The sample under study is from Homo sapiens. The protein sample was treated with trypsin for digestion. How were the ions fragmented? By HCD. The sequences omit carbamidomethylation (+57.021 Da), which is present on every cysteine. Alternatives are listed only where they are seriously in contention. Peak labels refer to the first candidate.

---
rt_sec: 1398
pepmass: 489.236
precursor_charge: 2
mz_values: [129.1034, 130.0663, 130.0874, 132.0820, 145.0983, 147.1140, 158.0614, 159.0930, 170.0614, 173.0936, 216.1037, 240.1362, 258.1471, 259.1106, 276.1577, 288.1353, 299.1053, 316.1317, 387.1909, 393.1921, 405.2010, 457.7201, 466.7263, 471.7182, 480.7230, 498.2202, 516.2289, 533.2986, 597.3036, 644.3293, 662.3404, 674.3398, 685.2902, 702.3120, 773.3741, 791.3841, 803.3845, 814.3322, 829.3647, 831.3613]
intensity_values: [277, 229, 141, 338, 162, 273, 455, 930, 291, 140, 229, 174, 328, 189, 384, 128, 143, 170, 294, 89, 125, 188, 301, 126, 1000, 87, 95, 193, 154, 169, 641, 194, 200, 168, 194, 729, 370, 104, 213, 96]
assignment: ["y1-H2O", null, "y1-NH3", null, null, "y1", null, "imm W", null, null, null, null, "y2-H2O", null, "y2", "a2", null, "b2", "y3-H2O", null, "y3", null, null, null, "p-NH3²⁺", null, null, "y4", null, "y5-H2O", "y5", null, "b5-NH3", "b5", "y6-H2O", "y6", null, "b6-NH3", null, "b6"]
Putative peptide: WEEKEEK (0.99)
Modified residues: none
Chemical formula: C43H64N10O16
Calculated monoisotopic mass: 976.4502 Da
Explained intensity: 61%
Cleavages seen: 6 of 6
Protein: Indolethylamine N-methyltransferase (INMT, O95050)
Position in protein: 124-130
Measured neutral mass: 976.457 Da